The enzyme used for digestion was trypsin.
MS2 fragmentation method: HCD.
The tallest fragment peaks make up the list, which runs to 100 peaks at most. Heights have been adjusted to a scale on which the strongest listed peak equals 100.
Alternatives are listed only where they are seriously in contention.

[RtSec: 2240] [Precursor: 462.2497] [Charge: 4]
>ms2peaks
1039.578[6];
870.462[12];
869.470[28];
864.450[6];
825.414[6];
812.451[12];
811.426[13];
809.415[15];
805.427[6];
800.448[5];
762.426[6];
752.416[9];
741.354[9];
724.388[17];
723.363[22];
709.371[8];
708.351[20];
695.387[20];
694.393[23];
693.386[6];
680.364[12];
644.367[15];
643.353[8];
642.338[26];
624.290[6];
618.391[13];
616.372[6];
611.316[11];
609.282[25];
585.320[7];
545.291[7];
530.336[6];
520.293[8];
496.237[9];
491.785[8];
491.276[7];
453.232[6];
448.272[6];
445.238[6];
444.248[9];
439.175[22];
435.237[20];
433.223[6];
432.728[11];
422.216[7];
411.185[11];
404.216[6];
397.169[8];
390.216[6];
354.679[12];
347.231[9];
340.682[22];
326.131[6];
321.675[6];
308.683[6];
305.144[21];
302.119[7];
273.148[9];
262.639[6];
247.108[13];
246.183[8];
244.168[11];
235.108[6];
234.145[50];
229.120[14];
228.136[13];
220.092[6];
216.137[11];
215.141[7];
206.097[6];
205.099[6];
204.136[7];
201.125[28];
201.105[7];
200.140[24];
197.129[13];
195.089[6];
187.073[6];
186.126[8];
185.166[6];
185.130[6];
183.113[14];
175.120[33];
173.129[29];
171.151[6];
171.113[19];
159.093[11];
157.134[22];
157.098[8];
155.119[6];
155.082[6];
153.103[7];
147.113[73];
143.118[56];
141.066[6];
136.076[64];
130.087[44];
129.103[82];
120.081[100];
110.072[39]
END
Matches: {"PGM[Oxidation]HIGVVGLGGLGHMAVK": "75%", "P[Oxidation]GMHIGVVGLGGLGHMAVK": "25%"}
Too few site-determining ions to place the modification firmly.
Peak annotations (top candidate):
m/z 129.103: y1-H2O
m/z 147.113: y1
m/z 130.087: y1-NH3
m/z 110.072: immonium H
m/z 869.470: y9
m/z 642.338: y6
m/z 609.282: b6
m/z 439.175: b4
m/z 305.144: b6²⁺
m/z 435.237: y9²⁺
m/z 708.351: b7
m/z 228.136: int. GLG
m/z 812.451: y8
m/z 354.679: b7²⁺
m/z 432.728: b9²⁺
m/z 411.185: a4
m/z 246.183: y2
m/z 520.293: y11²⁺
m/z 491.785: y10²⁺
m/z 397.169: int. GHMA
m/z 302.119: b3
m/z 585.320: y5
m/z 864.450: b9
m/z 155.082: b2
m/z 321.675: y6²⁺
m/z 1039.578: y11
m/z 220.092: b4²⁺
m/z 404.216: b8²⁺
m/z 326.131: int. GHM
m/z 800.448: b9-CH4SO